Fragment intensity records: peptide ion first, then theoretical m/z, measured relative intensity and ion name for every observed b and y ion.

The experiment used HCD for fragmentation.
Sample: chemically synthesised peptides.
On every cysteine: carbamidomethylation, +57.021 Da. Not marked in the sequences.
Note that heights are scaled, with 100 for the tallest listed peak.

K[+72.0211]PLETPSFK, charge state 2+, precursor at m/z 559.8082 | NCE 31
918.4931 [100](y8)  459.7502 [60](y8²⁺)  821.4404 [38](y7)  478.2660 [38](y4)  147.1128 [33](y1)
708.3563 [26](y6)  411.2602 [26](b3)  298.1761 [23](b2)  294.1812 [22](y2)  579.3137 [19](y5)
540.3028 [15](b4)  413.2213 [11](b7²⁺)  381.2133 [10](y3)  641.3505 [9](b5)  825.4352 [6](b7)
486.7555 [5](b8²⁺)  972.5037 [1](b8)  738.4033 [1](b6)

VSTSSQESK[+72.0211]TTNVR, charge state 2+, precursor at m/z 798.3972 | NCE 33
1006.5164 [100](y8)  877.4738 [91](y7)  1221.6069 [60](y10)  590.3256 [57](y5)  1134.5750 [57](y9)
175.1190 [51](y1)  1308.6390 [51](y11)  790.4418 [27](y6)  489.2780 [23](y4)  1409.6866 [16](y12)
388.2303 [14](y3)  187.1077 [13](b2)  274.1874 [8](y2)

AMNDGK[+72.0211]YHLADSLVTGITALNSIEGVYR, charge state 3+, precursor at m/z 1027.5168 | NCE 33
1222.6426 [100](y11)  1121.5950 [87](y10)  937.4738 [84](y8)  175.1190 [77](y1)  1050.5579 [76](y9)
823.4308 [47](y7)  1392.7482 [42](y13)  494.2722 [35](y4)  1493.7958 [34](y14)  338.1823 [27](y2)
1587.7472 [24](b14)

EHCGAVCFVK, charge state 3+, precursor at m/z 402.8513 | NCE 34
147.1128 [100](y1)  553.2803 [97](y4)  246.1812 [75](y2)  267.1088 [70](b2)  555.1980 [62](b5)
484.1609 [42](b4)  393.2496 [40](y3)  427.1394 [26](b3)  652.3487 [20](y5)  654.2664 [10](b6)
197.1284 [8](y3²⁺)  242.5841 [4](b4²⁺)  277.1438 [2](y4²⁺)  780.4073 [2](y7)

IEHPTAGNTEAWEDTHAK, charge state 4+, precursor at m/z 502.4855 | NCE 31
700.3260 [100](y6)  147.1128 [100](y1)  380.1928 [93](b3)  571.2834 [88](y5)  461.2249 [67](b9²⁺)
820.3948 [60](b8)  243.1339 [50](b2)  886.4053 [46](y7)  957.4424 [44](y8)  355.2088 [38](y3)
218.1499 [33](y2)  228.6319 [30](y4²⁺)  456.2565 [28](y4)  479.2249 [26](y8²⁺)  814.3710 [24](y15²⁺)
353.6796 [17](b7²⁺)  443.7063 [16](y7²⁺)  631.9503 [12](y17³⁺)  594.2700 [11](y10²⁺)  921.4424 [9](b9)
1086.4851 [8](y9)  543.2498 [8](y15³⁺)  286.1454 [8](y5²⁺)  706.3519 [8](b7)  178.1080 [7](y3²⁺)
1050.4851 [7](b10)  649.3304 [5](b6)  525.7462 [3](b10²⁺)  651.2914 [2](y11²⁺)

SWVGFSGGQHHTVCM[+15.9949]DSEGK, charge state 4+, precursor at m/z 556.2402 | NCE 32
274.1186 [100](b2)  204.1343 [20](y2)  147.1128 [11](y1)  535.2358 [9](y5)  420.2089 [9](y4)
945.3883 [7](b17²⁺)  373.1870 [6](b3)  925.3832 [5](y17²⁺)  844.3588 [4](b15²⁺)  617.2579 [4](y17³⁺)
630.5947 [3](b17³⁺)  563.2416 [3](b15³⁺)  333.1768 [2](y3)  682.2712 [2](y6)  722.8008 [2](y12²⁺)
590.7678 [1](b11²⁺)  673.6088 [1](b18³⁺)  901.8723 [1](b16²⁺)  430.2085 [1](b4)  712.3072 [1](y19³⁺)
823.3383 [1](y15²⁺)  549.2280 [1](y15³⁺)  1009.9096 [1](b18²⁺)  650.2807 [1](y18³⁺)  522.2383 [1](b10²⁺)